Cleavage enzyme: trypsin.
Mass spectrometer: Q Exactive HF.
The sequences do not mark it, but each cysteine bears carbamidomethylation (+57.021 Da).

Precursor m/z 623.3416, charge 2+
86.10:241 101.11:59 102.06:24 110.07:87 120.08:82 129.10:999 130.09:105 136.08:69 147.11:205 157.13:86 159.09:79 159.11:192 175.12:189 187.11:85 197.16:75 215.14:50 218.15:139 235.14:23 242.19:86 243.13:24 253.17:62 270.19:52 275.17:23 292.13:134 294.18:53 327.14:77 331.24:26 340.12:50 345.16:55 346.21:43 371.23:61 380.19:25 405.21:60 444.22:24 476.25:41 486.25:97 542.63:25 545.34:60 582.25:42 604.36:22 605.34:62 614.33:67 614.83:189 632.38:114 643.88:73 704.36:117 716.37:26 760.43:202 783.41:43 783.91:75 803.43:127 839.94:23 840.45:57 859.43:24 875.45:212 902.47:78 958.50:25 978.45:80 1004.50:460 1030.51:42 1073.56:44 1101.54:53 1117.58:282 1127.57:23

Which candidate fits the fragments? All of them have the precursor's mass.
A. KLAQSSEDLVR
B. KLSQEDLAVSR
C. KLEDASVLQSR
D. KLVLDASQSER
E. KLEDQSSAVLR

(E)

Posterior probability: 0.99
Identified fragments: L/I immonium (86.10); a1 (101.11); E immonium (102.06); y1 (175.12); b2 (242.19); y2-18 (270.19); b3 (371.23); b4 (486.25); y5 (545.34); p-18^2+ (614.33); p-17^2+ (614.83); y6 (632.38); y7 (760.43); b8 (859.43); y8 (875.45); b9 (958.50); y9 (1004.50); y10 (1117.58)